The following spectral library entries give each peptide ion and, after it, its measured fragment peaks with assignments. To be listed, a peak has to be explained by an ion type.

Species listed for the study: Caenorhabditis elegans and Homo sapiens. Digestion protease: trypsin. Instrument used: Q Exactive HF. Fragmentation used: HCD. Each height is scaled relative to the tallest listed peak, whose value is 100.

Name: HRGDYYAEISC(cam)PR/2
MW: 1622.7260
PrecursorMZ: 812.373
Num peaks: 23
112.0871 10 imm R-NH3
133.0434 11 imm C(cam)
175.1184 19 y1
255.1450 49 y2-NH3
272.1725 29 y2
277.1400 44 b2-NH3
294.1675 26 b2
449.1893 13 b4-NH3
466.2160 67 b4
496.7140 19 b8++
553.2607 18 b9++
632.3247 32 y5
743.8389 23 y12++
803.3631 22 p-H2O++
803.8569 100 p-NH3++
832.3998 11 y7
992.4254 29 b8
995.4518 14 y8
1105.5151 27 b9
1158.5237 59 y9
1273.5382 11 y10
1330.5730 71 y11
1469.6492 11 y12-NH3
Certainty: 0.99

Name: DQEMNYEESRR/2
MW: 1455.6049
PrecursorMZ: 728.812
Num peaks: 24
101.0715 10 imm Q
102.0555 11 imm E
112.0873 17 imm R-NH3
136.0760 10 imm Y
158.0927 7 y1-NH3
175.1191 81 y1
226.0824 8 b2-H2O
227.0664 10 b2-NH3
244.0931 47 b2
356.1103 8 b3-NH3
373.1343 26 b3
418.2519 7 y3
530.2664 8 y4-NH3
542.7465 28 y8++
547.2942 8 y4
607.2678 8 y9++
659.3113 10 y5-NH3
662.2962 23 y10-H2O++
662.7875 27 y10-NH3++
671.2973 100 y10++
719.8082 10 p-H2O++
720.3007 29 p-NH3++
936.4218 15 y7-NH3
1067.4547 9 y8-NH3
Certainty: 0.99

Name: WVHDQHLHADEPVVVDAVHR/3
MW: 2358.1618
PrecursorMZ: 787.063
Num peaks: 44
169.1340 20 internal PV-CO
175.1190 36 y1
197.1289 19 internal PV
209.1047 11 internal HA
253.0929 21 internal HD
258.1601 68 a2
286.1551 10 b2
295.1521 8 y2-NH3
312.1776 12 y2
324.1290 9 internal HAD
381.1509 15 internal HDQ
411.2467 10 y3
423.2143 27 b3
453.1722 13 internal HADE
482.2835 74 y4
496.2885 18 y9++
527.2526 28 b8++
538.2418 11 b4
562.7695 9 b9++
597.3108 37 y5
611.7725 19 b10-NH3++
620.2855 42 b10++
676.2910 11 b11-NH3++
684.8081 30 b11++
692.0118 13 y18+++
696.3800 63 y6
722.3707 21 y13++
733.3337 16 b12++
775.3647 8 a6
782.8755 9 b13++
783.3701 11 b13++ isotope
795.4482 84 y7
803.3620 16 b6
894.5167 24 y8
902.9563 10 y16-NH3++
916.4415 20 b7
968.9833 18 y17++
991.5697 100 y9
1037.5128 41 y18++
1120.6128 29 y10
1235.6381 33 y11
1306.6824 37 y12
1368.6017 10 b11
1443.7236 14 y13
Certainty: 0.99

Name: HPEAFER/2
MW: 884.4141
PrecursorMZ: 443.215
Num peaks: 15
70.0659 42 imm P
84.0450 12 imm E-H2O
102.0555 13 imm E
110.0717 100 imm H
112.0872 8 imm R-NH3
120.0811 10 imm F
158.0926 11 y1-NH3
175.1192 34 y1
235.1193 9 b2
346.1505 5 b3-H2O
374.6854 7 y6++
434.2056 16 p-H2O++
522.2684 12 y4
651.3099 9 y5
748.3627 21 y6
Certainty: 0.90